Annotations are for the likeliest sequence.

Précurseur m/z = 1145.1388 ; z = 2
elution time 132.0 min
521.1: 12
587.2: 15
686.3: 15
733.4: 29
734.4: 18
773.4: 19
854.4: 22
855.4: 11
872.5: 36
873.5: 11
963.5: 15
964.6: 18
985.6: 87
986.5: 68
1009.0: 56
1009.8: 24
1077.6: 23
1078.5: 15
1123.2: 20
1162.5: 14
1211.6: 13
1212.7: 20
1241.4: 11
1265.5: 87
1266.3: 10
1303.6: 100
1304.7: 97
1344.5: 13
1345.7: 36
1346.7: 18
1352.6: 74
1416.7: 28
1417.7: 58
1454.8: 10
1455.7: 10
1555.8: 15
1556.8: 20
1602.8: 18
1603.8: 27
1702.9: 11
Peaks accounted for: 733.4 y4, 963.5 y6, 1077.6 y8, 1303.6 y10, 1416.7 y11, 1602.8 y13, 587.2 b3, 686.3 b4, 773.4 b5, 872.5 b6, 985.6 b7, 1211.6 b9, 1454.8 b12, 1555.8 b13, 854.4 b6-H2O, 734.4 y4+i, 873.5 b6+i, 986.5 b7+i, 1078.5 y8+i, 1304.7 y10+i, 1455.7 b12+i
Top candidate: (tmt)-QTQVSVLPEGGETPLFK(tmt) via the M+1 peak (0.30)
Neutral mass: 2288.263 Da (M+1 peak)

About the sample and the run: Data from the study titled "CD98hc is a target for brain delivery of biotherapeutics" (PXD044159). Source organism: Homo sapiens. The proteins had been digested by trypsin. Run on Orbitrap Fusion, fragmented with CID. Expect fragment mass errors of up to 0.5 m/z.